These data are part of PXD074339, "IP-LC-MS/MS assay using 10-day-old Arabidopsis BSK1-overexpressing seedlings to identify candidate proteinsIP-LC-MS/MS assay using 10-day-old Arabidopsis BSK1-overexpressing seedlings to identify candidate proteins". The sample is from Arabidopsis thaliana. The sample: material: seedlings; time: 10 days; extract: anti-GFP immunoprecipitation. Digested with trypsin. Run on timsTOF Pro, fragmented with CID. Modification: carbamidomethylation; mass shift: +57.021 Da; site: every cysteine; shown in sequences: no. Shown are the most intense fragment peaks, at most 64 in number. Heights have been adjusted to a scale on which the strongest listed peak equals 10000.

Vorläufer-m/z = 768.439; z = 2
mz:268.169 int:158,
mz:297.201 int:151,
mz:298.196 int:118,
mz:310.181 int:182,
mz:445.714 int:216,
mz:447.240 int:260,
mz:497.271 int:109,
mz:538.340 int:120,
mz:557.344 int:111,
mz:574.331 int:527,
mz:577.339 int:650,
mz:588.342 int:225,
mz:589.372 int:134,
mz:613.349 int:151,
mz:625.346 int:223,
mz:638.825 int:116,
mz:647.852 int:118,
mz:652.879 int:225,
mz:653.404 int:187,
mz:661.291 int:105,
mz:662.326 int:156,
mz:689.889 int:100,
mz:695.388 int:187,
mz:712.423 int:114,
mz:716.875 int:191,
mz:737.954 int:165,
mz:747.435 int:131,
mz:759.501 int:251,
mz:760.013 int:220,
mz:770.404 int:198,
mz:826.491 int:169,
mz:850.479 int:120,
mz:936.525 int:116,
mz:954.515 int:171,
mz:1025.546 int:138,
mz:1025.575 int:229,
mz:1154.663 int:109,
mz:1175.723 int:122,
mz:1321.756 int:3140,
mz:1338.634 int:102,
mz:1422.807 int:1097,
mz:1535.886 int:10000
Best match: ITPAKAEHIKHYK [near certain]
Mods: none
Chemical formula: C71H114N20O18
Intensity explained: 75%
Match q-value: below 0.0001
Precursor neutral mass: 1534.863 Da
Fragment annotation:
1535.886,precursor
1321.756,y11
1422.807,y12
577.339,y9 2+
447.240,y3
695.388,b12 2+
310.181,y2
954.515,y7
1025.546,y8
936.525,y7-H2O